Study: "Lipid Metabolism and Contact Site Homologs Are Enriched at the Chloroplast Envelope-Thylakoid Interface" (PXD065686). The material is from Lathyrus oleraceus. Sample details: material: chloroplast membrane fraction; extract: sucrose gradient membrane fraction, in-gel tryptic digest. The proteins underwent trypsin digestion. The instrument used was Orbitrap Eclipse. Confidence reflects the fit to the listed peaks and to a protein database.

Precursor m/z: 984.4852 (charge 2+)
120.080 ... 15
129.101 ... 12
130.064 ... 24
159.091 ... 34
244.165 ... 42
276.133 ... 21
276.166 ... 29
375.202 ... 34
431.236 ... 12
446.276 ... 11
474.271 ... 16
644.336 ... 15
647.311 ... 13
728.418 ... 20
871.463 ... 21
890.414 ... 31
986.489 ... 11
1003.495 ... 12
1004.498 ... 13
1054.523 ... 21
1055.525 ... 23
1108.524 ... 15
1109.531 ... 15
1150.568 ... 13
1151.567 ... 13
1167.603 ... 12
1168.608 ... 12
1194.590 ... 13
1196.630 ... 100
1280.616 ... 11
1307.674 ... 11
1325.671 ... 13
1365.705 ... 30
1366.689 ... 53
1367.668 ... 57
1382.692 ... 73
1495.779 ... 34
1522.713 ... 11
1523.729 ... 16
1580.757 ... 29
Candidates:
- FAGIGGVSEFLGWTDQQR	0.90
Mods: none
Calculated monoisotopic mass: 1966.9537 Da
Matched intensity: 21%
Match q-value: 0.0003
What each peak is: 159.091 = imm(W), 890.414 = y7, 276.133 = b3, 1523.729 = y13 M+1, 120.080 = imm(F), 1151.567 = y9 M+1, 1150.568 = y9, 647.311 = y5, 1004.498 = y8 M+1, 431.236 = y3, 1003.495 = y8, 1522.713 = y13
Further peaks fit a co-eluting peptide: KVTNFAM[+15.9949]GGWWSGM[+15.9949]PTLSFDNSFLPK [z=3] - 244.165 = y2, 1054.523 = y9, 1108.524 = b10, 1167.603 = y10, 1365.705 = y12